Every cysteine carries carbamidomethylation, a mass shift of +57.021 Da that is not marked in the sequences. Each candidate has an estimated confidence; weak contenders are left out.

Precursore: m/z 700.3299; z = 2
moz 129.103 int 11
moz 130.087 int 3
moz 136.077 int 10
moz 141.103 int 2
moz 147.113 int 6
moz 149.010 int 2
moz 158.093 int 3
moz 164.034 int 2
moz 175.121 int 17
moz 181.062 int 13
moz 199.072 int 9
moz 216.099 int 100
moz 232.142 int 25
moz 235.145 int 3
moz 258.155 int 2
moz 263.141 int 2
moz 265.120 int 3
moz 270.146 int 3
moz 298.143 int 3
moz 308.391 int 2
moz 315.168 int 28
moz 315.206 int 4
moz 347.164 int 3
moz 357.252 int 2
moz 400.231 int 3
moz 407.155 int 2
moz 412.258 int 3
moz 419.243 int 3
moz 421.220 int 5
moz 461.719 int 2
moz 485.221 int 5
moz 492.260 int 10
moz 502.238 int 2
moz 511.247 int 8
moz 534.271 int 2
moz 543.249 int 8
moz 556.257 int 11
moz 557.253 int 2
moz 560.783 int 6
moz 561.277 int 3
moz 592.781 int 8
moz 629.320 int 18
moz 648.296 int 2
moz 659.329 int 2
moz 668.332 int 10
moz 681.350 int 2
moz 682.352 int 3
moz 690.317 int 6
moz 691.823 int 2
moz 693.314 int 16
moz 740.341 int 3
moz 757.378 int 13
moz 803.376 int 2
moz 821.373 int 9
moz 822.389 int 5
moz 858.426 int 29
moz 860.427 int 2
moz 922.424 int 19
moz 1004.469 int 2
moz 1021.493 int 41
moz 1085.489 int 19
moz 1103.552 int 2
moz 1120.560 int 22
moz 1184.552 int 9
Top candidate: SQVYTQHAYM[Oxidation]R
Confidence: 99%
Formula: C60H90N18O19S; Calculated monoisotopic mass: 1398.6350 Da; Share of listed intensity explained: 80%; Bonds covered: 8 of 10; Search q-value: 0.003; Precursor neutral mass: 1398.645 Da
Assigned peaks: Y immonium (136.08); y1-NH3 (158.09); y1 (175.12); b2-NH3 (199.07); b2 (216.10); internal VY-CO (235.15); y2-CH4SO (258.16); internal VY (263.14); internal YT (265.12); b3-NH3 (298.14); b3 (315.17); y5++ (347.16); y3-CH4SO (421.22); y7++ (461.72); y3 (485.22); y4-CH4SO (492.26); y8-CH4SO++ (511.25); y8++ (543.25); y4 (556.26); y9-CH4SO++ (560.78); b5-H2O (561.28); y9++ (592.78); y5-CH4SO (629.32); y10-NH3++ (648.30); precursor-CH4SO++ (668.33); b6-NH3 (690.32); precursor-NH3++ (691.82); y5 (693.31); y6-CH4SO (757.38); y6 (821.37); y7-CH4SO (858.43); y7 (922.42); y8-CH4SO (1021.49); y8 (1085.49); y9-CH4SO (1120.56); y9 (1184.55)

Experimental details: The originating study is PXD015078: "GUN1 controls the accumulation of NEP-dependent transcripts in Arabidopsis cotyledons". The sample comes from Arabidopsis thaliana. Recorded for this sample: strain: Col-0; genotype: wild type; material: seedlings (cotyledons); treatment: lincomycin; time: 6 days after sowing; extract: soluble protein fraction. Proteins were subjected to digestion with trypsin. The mass spectrometer was Q Exactive.